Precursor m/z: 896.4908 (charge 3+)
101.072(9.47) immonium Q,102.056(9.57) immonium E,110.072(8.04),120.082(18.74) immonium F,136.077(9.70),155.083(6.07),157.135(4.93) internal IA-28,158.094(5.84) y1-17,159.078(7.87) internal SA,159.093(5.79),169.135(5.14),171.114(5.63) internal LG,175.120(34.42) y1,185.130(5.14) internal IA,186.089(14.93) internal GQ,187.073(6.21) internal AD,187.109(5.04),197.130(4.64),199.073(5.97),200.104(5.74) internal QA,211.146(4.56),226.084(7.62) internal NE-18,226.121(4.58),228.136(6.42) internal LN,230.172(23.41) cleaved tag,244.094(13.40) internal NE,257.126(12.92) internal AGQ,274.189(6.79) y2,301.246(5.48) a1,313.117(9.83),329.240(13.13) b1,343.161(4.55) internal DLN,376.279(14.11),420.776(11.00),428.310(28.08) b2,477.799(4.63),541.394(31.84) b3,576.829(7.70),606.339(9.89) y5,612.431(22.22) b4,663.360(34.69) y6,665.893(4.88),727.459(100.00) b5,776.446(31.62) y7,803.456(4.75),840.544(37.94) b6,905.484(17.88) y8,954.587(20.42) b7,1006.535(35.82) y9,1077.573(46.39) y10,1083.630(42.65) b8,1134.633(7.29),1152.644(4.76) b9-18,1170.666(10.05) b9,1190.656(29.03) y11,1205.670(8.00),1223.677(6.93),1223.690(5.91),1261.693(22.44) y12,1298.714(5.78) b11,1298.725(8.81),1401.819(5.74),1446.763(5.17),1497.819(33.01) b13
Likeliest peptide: (tmt)-VVIADLNESAGQALATELGGQFVR
Conf.: 99%
Modifications: a TMT 6/10/11-plex tag on the N-terminus; Share of listed intensity explained: 83%; Bond coverage: 20 of 23; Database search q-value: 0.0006; Taxon: Cupriavidus necator; Order taken from the database: A10-G11, G20-F22

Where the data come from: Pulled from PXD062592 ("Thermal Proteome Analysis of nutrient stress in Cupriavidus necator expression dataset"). Sample source (organism): Cupriavidus necator H16. Recorded for this sample: strain: H16; material: cells. The enzyme used for digestion was trypsin. The data come from Q Exactive. The software merged each recognised isotope cluster into one peak at charge 1.